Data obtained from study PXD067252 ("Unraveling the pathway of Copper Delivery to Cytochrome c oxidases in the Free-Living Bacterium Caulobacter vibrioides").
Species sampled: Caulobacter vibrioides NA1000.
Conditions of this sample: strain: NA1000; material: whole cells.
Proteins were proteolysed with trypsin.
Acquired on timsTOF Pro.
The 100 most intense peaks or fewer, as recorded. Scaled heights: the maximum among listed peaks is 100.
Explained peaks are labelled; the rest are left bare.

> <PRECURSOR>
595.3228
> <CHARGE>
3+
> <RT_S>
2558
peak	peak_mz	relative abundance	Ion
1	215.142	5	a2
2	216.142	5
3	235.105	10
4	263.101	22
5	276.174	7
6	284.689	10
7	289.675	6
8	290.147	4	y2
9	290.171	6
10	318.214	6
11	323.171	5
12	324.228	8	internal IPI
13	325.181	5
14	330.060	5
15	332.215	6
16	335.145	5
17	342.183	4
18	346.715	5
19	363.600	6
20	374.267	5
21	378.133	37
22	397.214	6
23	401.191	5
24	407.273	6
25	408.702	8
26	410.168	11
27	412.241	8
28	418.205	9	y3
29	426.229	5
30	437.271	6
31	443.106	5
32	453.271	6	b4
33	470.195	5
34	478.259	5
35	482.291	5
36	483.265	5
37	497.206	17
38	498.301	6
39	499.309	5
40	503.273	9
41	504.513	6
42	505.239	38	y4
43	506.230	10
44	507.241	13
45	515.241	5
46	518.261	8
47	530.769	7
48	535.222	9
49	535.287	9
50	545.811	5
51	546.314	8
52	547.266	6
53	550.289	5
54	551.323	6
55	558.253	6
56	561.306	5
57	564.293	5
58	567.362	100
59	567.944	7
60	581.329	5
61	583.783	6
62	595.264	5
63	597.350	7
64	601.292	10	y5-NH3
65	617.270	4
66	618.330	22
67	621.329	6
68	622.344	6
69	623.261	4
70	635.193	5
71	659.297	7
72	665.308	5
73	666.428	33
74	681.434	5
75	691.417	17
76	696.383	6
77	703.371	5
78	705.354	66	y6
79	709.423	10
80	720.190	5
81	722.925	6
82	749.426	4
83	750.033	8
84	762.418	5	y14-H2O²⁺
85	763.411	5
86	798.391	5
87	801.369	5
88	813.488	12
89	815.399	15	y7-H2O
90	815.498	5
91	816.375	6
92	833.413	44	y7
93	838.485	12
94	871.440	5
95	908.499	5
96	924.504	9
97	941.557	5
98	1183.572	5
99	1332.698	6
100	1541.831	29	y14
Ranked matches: {"EIPILNGTIQSLSQDR": "very strong, 99%"}
Modifications: none | Calculated mass: 1782.9476 Da | Share of listed intensity explained: 24% | Cleavages seen: 7 of 15 | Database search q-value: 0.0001 | Protein: Membrane fusion protein (MFP) family protein (rsaE, A0A0H3C6E1) | Location: 355-370 | Order taken from the database: E1-I2, P3-I4, L5-I9, S11-L12, D15-R16